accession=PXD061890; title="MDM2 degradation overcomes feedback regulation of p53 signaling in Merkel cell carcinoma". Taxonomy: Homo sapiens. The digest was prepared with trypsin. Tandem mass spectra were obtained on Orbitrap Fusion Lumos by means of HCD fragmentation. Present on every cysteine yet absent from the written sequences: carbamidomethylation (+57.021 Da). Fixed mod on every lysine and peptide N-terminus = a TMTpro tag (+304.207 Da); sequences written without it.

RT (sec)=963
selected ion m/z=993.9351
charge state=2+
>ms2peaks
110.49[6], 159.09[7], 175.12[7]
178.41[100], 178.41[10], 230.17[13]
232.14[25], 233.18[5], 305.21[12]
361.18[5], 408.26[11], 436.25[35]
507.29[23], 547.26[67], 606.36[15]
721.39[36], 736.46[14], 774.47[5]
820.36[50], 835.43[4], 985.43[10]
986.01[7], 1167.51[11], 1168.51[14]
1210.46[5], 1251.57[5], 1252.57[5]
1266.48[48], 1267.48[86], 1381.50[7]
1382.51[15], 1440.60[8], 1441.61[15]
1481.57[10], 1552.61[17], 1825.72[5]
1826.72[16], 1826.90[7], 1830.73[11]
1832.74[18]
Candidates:
* MAVDGGCGDTGDWEGR: 99%
Modified residues: only the fixed ones | Chemical formula: C74[13C]7H124N22[15N]2O30S2 | Precursor mass error: +1.2 ppm | Share of listed intensity explained: 50% | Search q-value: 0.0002 | Protein: NEDD8-activating enzyme E1 catalytic subunit (UBA3, Q8TBC4) | Location: 22-37 | Order taken from the database: C7-D9, T10-D12
Ions assigned:
159.09,imm W
175.12,y1
232.14,y2
305.21,cleaved tag
361.18,y3
408.26,a1
436.25,b1
507.29,b2
547.26,y4
606.36,b3
721.39,b4
820.36,y7
835.43,b6
1167.51,b9
1168.51,b9+i
1266.48,y12
1381.50,y13
1440.60,b12